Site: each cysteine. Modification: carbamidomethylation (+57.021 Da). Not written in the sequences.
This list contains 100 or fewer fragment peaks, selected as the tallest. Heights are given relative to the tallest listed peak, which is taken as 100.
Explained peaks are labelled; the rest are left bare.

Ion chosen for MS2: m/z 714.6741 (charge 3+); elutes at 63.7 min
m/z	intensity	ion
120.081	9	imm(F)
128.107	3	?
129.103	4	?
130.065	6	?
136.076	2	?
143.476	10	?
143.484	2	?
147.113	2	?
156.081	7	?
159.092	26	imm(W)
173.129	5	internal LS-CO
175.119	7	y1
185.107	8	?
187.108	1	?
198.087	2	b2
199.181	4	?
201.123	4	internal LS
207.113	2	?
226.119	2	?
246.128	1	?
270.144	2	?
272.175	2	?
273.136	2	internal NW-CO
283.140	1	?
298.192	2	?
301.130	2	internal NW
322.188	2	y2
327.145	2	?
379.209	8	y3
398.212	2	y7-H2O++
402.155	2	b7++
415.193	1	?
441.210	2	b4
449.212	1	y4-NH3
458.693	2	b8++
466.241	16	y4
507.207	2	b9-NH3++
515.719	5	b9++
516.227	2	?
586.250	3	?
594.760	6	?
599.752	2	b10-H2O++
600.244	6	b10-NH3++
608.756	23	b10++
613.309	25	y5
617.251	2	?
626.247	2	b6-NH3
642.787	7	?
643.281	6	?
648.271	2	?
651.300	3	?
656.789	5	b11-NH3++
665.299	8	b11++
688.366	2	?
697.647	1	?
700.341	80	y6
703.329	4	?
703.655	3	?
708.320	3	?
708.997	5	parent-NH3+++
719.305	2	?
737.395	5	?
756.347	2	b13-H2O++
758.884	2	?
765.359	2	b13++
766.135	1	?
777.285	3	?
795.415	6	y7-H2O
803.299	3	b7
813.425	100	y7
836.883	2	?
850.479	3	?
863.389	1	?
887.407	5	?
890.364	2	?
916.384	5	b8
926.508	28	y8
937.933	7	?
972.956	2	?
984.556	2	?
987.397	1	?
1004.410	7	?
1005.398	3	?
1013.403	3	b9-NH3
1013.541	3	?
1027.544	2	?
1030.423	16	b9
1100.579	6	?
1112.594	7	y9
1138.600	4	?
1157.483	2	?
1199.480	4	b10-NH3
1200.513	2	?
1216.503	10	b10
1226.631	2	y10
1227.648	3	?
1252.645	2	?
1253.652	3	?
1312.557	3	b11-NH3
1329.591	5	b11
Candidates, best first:
1) [Delta:H(2)C(2)]-GNKDSDCLNWLLSFSGFR: 50%
2) none of these: 50%
Observed mass: 2141.000 Da

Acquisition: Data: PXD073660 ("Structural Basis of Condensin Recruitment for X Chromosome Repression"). The sample originates from Caenorhabditis elegans. Experimental condition: treatment: BS3 cross-linking; dose: 0.5 mM BS3; extract: in-gel trypsin digest of cross-linked bands. Peptides were generated by digestion with trypsin. What were the spectra measured on? Orbitrap Ascend.